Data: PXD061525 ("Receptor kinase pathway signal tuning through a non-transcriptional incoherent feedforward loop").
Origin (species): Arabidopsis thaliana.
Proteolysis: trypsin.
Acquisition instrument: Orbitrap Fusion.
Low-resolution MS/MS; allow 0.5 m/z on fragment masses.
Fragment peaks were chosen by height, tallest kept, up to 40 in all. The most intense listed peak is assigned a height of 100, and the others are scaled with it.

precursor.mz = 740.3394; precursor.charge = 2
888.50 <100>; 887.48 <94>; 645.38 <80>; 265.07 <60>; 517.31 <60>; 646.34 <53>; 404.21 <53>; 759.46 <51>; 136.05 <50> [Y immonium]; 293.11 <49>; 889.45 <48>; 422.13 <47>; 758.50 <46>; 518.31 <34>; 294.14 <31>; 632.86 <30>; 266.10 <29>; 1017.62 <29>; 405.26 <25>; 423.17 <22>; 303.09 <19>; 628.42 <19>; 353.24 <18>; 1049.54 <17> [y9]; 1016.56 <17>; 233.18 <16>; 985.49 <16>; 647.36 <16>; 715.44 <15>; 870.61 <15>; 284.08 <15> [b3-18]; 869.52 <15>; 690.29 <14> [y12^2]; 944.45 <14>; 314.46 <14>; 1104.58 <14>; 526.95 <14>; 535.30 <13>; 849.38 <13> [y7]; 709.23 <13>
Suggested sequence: TSLEAEAYASYM[Oxidation]K
How sure: probable, 90%
Mods: oxidation on M12
Precursor error: +2.9 ppm
Explained intensity: 8%
Bonds covered: 3 of 12
Neutral mass: 1478.664 Da
Residues the ladder does not order: S2-E4, A5-E6, A7-K13